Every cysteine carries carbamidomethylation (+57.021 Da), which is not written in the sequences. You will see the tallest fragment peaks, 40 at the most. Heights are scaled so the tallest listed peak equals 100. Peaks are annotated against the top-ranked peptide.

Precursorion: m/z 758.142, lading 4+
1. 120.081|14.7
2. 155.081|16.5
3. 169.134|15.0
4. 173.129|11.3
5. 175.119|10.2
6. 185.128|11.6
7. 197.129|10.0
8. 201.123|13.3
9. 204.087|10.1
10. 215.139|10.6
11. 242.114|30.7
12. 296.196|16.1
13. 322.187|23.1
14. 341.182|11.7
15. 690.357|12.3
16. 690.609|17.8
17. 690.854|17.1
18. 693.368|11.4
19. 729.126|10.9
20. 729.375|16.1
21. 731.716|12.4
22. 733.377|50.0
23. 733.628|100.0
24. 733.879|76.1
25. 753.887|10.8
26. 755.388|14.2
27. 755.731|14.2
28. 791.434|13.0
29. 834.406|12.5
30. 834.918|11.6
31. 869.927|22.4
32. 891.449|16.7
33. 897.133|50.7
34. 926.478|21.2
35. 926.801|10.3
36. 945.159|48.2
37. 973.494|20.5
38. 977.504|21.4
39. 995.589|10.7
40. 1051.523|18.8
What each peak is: F immonium at 120.081 | a2 at 169.134 | y1 at 175.119 | b2 at 197.129 | int. PGS at 242.114 | y2 at 322.187 | b4 at 341.182 | y18+++ at 693.368 | y27++++ at 733.377 | y27++++ iso1 at 733.628 | y27++++ iso2 at 733.879 | p-NH3++++ at 753.887 | y14++ at 791.434 | y24+++ at 897.133 | y26+++ at 945.159 | y27+++ at 977.504
Candidate: VPGSPTN[+0.9840]LANRQPDFISFGLVGGRPEFR (0.35); else VPGSPTNLAN[+0.9840]RQPDFISFGLVGGRPEFR (0.30); else VPGSPTNLANRQ[+0.9840]PDFISFGLVGGRPEFR (0.20); else VPGSPTNLANRQPDFISFGLVGGRPEFR picked at isotope +1 (0.05)
Species: Homo sapiens | Observed mass: 3028.539 Da

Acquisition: The sample was obtained from Homo sapiens. Experimental condition: material: prostate tissue, FFPE radical prostatectomy; extract: whole cell protein extract, FASP digest; method: super-SILAC spike-in, SAX fractionation, Q Exactive. The protease used was trypsin. The experiment used HCD for fragmentation.